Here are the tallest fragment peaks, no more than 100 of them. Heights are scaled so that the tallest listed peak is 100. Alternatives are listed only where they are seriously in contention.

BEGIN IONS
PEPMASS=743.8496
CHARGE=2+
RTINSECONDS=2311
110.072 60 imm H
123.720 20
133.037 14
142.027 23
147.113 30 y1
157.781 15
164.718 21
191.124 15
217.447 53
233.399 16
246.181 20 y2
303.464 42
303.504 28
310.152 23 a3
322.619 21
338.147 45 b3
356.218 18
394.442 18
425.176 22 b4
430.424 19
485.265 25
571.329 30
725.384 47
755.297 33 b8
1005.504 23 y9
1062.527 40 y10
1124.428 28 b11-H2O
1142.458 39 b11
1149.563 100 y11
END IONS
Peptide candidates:
1. (ac)-SAHSGGTDWNSVVK | high
Precursor mass error: -0.1 ppm | From protein: Protein purity of essence (poe, Q9VLT5) | Species: Drosophila melanogaster | Precursor neutral mass: 1485.685 Da | Residues the ladder does not order: S1-H3, G6-D8, W9-S11

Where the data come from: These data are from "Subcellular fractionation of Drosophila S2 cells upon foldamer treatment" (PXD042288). Sample: Drosophila melanogaster. Recorded for this sample: material: cultured cells; medium: Schneider's Drosophila medium; time: 48 h. Proteolysis: trypsin. Acquisition: HCD on Q Exactive HF.